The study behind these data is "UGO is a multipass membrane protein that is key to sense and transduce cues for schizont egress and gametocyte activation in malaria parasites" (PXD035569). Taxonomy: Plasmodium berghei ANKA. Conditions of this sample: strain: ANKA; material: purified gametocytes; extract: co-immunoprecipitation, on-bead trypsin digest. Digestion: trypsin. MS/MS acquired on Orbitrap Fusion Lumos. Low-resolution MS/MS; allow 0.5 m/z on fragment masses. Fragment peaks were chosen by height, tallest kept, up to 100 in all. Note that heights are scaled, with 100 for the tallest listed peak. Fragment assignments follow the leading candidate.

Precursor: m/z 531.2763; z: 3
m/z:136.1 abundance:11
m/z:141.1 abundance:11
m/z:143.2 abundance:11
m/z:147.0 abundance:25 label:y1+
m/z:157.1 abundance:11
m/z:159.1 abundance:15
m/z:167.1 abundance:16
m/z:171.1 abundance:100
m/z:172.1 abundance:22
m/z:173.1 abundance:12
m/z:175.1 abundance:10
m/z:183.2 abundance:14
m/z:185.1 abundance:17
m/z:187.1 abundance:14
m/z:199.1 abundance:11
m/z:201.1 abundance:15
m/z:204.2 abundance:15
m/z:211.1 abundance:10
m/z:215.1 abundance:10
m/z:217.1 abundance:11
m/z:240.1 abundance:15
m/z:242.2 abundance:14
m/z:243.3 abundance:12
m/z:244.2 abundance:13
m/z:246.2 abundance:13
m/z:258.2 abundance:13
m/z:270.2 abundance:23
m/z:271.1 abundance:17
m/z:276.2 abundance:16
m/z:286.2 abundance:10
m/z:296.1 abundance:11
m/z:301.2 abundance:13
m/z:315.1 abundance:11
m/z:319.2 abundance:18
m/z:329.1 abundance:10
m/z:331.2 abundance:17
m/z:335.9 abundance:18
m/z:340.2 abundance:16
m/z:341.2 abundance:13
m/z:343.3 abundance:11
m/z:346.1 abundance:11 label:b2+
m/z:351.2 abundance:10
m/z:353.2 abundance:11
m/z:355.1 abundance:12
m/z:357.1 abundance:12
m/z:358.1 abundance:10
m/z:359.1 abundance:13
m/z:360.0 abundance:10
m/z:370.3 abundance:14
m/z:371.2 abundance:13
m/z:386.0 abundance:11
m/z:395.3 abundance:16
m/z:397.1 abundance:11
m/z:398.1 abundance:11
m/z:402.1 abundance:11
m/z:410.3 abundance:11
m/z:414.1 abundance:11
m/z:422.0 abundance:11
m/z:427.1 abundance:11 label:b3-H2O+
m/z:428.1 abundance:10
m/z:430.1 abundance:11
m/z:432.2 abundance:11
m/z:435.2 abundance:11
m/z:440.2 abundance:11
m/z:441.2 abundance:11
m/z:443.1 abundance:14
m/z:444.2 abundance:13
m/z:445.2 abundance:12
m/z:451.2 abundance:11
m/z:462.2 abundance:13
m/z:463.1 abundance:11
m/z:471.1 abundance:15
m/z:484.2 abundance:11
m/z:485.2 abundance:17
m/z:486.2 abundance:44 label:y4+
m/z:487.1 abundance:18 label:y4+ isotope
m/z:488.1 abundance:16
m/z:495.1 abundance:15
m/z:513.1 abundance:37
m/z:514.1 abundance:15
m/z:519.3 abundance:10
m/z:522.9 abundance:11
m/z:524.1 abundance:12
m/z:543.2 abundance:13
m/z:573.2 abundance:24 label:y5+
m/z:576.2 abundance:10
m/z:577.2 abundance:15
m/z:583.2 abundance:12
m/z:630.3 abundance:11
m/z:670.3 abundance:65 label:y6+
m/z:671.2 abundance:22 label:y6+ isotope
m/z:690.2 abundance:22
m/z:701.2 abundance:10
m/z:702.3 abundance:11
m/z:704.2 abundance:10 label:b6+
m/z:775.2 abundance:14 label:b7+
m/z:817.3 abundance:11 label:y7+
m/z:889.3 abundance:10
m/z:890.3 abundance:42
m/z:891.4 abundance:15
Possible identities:
* (cam)-C(cam)KVTSAAFPSPIEK [about even, 45%]
* C(cam)K(cam)VTSAAFPSPIEK [about even, 40%]
The doubt is over which residue is modified.
Measured neutral mass: 1590.807 Da